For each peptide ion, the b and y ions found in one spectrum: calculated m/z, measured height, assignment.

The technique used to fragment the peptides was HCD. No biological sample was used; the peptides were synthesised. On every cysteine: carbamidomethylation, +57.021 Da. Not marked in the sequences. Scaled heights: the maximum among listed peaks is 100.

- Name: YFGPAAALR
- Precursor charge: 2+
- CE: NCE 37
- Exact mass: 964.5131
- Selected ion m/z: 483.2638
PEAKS
175.12(18) (y1)
288.20(3) (y2)
299.69(15) (y6^2)
311.14(6) (b2)
328.20(2) (y7^2)
359.24(7) (y3)
430.28(16) (y4)
501.31(24) (y5)
598.37(22) (y6)
655.39(100) (y7)
802.46(20) (y8)

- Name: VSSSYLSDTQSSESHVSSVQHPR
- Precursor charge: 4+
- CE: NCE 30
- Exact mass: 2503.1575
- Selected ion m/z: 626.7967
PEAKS
175.12(8) (y1)
187.11(30) (b2)
272.17(17) (y2)
523.78(6) (y9^2)
524.24(6) (b5)
660.98(7) (y18^3)
675.33(27) (y12^2)
718.85(84) (y13^2)
782.88(22) (y14^2)
810.42(36) (y7)
833.40(36) (y15^2)
890.91(32) (y16^2)
909.49(9) (y8)
934.43(100) (y17^2)
934.91(46) (b18^2)
990.97(36) (y18^2)

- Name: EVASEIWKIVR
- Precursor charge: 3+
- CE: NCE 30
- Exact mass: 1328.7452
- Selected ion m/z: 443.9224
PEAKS
175.12(10) (y1)
229.12(3) (b2)
258.19(1) (y4^2)
274.19(9) (y2)
351.23(12) (y5^2)
387.27(23) (y3)
407.77(21) (y6^2)
472.29(25) (y7^2)
515.37(37) (y4)
515.81(76) (y8^2)
551.32(100) (y9^2)
600.86(1) (y10^2)
701.45(65) (y5)
814.53(19) (y6)
943.57(7) (y7)
1030.60(2) (y8)

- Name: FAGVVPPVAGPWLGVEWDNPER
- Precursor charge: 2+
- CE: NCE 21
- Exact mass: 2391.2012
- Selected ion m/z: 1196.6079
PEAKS
175.12(1) (y1)
375.20(11) (b4)
401.21(1) (y3)
474.27(28) (b5)
515.26(2) (y4)
571.32(2) (b6)
767.45(4) (b8)
816.36(1) (y6)
838.48(7) (b9)
895.50(1) (b10)
945.41(1) (y7)
959.98(100) (y17^2)
1009.51(9) (y18^2)
1087.56(3) (y20^2)
1101.50(2) (y9)
1291.72(2) (b13)
1497.71(2) (y12)
1554.73(8) (y13)
1625.77(4) (y14)
1821.89(2) (y16)
1918.94(20) (y17)

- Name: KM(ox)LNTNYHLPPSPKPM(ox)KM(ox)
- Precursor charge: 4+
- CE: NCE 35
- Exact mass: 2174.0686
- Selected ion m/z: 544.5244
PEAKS
166.05(100) (y1)
195.11(15) (b3^2)
269.62(11) (y4^2)
276.14(6) (b2)
294.15(20) (y2)
382.20(11) (y6^2)
474.24(65) (y8^2)
509.74(40) (b8^2)
522.76(75) (y9^2)
538.24(62) (y4)
558.28(8) (y14^3)
566.28(39) (b9^2)
596.29(8) (y15^3)
614.81(14) (b10^2)
633.99(7) (y16^3)
666.33(11) (y5)
718.36(12) (b6)
763.38(10) (y6)
881.42(27) (b7)
947.47(13) (y8)
1044.52(7) (y9)
1131.56(10) (b9)